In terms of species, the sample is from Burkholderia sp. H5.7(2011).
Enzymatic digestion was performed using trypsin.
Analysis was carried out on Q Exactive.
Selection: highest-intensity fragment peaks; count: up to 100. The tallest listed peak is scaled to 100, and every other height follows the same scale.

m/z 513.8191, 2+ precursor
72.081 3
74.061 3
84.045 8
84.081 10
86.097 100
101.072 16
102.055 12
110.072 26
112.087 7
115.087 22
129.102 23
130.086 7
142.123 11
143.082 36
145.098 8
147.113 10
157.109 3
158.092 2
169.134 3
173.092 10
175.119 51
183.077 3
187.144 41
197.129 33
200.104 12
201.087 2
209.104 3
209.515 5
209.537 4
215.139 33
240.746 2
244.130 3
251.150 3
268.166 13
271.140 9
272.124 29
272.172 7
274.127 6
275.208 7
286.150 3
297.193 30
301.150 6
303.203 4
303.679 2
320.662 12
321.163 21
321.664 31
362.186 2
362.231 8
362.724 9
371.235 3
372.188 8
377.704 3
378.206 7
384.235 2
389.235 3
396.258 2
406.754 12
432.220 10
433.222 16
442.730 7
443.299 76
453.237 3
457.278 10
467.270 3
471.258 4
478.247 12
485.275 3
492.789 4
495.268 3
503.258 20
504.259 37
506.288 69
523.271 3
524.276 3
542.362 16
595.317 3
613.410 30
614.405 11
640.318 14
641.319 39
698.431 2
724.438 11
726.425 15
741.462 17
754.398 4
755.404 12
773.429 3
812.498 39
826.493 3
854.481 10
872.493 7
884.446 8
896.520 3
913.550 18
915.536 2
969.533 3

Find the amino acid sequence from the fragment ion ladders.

A neutral mass of 1025.624 Da follows from the precursor at m/z 513.8191 with charge 2+.

Starting from water plus a proton (19.018), the y series reads from the C-terminus:
y1 147.113: +128.095 = K
y2 275.208: +128.095 = K
y4 443.299: +168.091 = maybe A + P; order not shown
y5 542.362: +99.063 = V
y7 741.462: +199.100 = maybe A + Q; order not shown
y8 812.498: +71.036 = A
y9 913.550: +101.052 = T
What remains between the final y ion and the whole peptide (MH+)? 113.08 = L/I

The b ladder begins at 1.007 (a proton) and is read from the N-terminus:
b2 215.139: +214.132 = maybe L/I + T; order not shown
b? 485.275: +270.136 = maybe N + R; order not shown

Combined: LTA<199.100>V<168.091>KK. These steps give only the mass of each gap. I and L are not distinguished.

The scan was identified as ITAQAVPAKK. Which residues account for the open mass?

199.100 Da is QA, whose residues add up to 199.096.
168.091 Da is PA, whose residues add up to 168.090.
Calculated mass 1025.623 Da; observed 1025.624 Da.

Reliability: very strong
Identified fragments: 72.081 [Imm-V]; 74.061 [Imm-T]; 84.045 [Imm-Q-NH3]; 84.081 [Imm-K-NH3]; 86.097 [Imm-L/I]; 101.072 [Imm-Q]; 129.102 [y1-H2O+]; 130.086 [y1-NH3+]; 147.113 [y1+]; 187.144 [a2+]; 197.129 [b2-H2O+]; 215.139 [b2+]; 268.166 [b3-H2O+]; 271.140 [internal-AQA]; 275.208 [y2+]; 297.193 [internal-PAK]; 301.150 [internal-TAQ]; 362.724 [y7-NH3++]; 371.235 [y7++]; 372.188 [internal-TAQA]; 396.258 [internal-VPAK]; 406.754 [y8++]; 443.299 [y4+]; 457.278 [y9++]; 485.275 [b5+]; 542.362 [y5+]; 724.438 [y7-NH3+]; 741.462 [y7+]; 812.498 [y8+]; 896.520 [y9-NH3+]; 913.550 [y9+]
Further peaks fit a co-eluting peptide: RVQQTLQR [z=2] - 175.119 [y1+]; 384.235 [b3+]; 726.425 [b6+]; 773.429 [y6+]; 854.481 [b7+]; 872.493 [y7+]